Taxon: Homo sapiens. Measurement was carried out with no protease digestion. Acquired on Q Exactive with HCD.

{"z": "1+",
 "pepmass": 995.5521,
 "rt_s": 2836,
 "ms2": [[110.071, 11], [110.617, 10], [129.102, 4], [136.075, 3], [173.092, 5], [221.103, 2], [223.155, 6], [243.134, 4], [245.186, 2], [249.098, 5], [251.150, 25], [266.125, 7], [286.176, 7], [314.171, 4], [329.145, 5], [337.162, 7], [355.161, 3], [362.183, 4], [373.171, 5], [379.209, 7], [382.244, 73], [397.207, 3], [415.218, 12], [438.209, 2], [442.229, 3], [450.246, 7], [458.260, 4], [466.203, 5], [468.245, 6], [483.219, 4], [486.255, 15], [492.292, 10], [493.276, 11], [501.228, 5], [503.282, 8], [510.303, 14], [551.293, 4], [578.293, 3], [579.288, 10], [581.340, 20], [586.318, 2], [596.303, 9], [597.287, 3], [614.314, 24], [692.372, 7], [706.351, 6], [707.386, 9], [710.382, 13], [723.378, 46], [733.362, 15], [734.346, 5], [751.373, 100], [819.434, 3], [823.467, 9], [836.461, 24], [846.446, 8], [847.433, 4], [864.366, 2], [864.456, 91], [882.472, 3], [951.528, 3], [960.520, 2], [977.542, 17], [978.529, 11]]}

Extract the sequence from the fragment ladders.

Precursor record: m/z 995.5521 | charge 1+ | neutral mass 994.545 Da.

Series: y; read from: C-terminus; start: water plus a proton (19.018):
y2 245.186: +226.168 = perhaps L/I + L/I
y3 382.244: +137.058 = H
y4 510.303: +128.059 = Q
y5 581.340: +71.037 = A
y6 710.382: +129.042 = E
y7 823.467: +113.085 = L/I
Gap from the last y ion to MH+: 172.09 = possibly A + T (order not shown)

From the N-terminus, the b series, with one proton (1.007) as its origin:
b2 173.092: +172.085 = possibly A + T (order not shown)
b3 286.176: +113.084 = L/I
b4 415.218: +129.042 = E
b5 486.255: +71.037 = A
b6 614.314: +128.059 = Q
b7 751.373: +137.059 = H
b8 864.456: +113.083 = L/I
Gap between the last b ion and the whole peptide (MH+, less water): 113.09 = L/I

Result: <gap 172.085>LEAQHLL, incomplete where a mass is shown. L = Leu or Ile.

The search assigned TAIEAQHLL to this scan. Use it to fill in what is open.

TA weighs 172.085, for the gap of 172.085.
The whole peptide comes to 994.545 Da, against 994.545 measured.

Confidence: 99%
Fragment annotation:
- 110.071: H immonium
- 173.092: b2
- 223.155: internal HL-CO
- 243.134: internal IE
- 245.186: y2
- 251.150: internal HL
- 266.125: internal QH
- 286.176: b3
- 314.171: internal AIE
- 329.145: internal EAQ
- 337.162: internal AQH
- 379.209: internal QHL
- 382.244: y3
- 397.207: b4-H2O
- 415.218: b4
- 442.229: internal IEAQ
- 450.246: internal AQHL
- 458.260: a5
- 466.203: internal EAQH
- 468.245: b5-H2O
- 486.255: b5
- 492.292: y4-H2O
- 493.276: y4-NH3
- 510.303: y4
- 581.340: y5
- 586.318: a6
- 596.303: b6-H2O
- 597.287: b6-NH3
- 614.314: b6
- 692.372: y6-H2O
- 710.382: y6
- 723.378: a7
- 733.362: b7-H2O
- 734.346: b7-NH3
- 751.373: b7
- 823.467: y7
- 836.461: a8
- 846.446: b8-H2O
- 847.433: b8-NH3
- 864.456: b8
- 977.542: p-H2O
- 978.529: p-NH3